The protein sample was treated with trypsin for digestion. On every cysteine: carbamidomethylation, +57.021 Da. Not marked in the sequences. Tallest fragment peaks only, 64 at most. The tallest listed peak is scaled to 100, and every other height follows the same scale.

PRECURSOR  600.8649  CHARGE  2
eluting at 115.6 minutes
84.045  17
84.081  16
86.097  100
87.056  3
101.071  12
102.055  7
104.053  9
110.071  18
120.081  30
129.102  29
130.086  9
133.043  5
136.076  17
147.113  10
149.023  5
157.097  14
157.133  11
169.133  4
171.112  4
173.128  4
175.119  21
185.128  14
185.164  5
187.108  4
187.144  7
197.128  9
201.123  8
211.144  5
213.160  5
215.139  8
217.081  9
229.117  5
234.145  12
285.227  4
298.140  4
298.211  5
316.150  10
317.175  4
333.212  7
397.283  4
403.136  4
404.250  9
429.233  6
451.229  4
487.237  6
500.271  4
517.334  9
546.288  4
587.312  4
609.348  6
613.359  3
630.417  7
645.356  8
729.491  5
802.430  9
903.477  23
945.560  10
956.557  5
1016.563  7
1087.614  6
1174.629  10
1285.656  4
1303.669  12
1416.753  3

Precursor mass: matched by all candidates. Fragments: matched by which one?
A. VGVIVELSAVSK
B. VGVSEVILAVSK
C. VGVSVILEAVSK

Candidate B. Matched b and y ions: 6 for A, 9 for B and 6 for C.

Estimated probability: 99%
Ions assigned:
m/z 86.097: immonium L/I
m/z 129.102: a2
m/z 84.045: immonium E-H2O
m/z 84.081: immonium K-NH3
m/z 157.097: b2
m/z 234.145: y2
m/z 316.150: int. VSE
m/z 945.560: y9
m/z 147.113: y1
m/z 130.086: y1-NH3
m/z 404.250: y4
m/z 517.334: y5
m/z 102.055: immonium E
m/z 630.417: y6
m/z 333.212: y3
m/z 429.233: int. SEVI
m/z 729.491: y7
m/z 298.211: int. ILA
m/z 298.140: int. VSE-H2O
m/z 397.283: int. VILA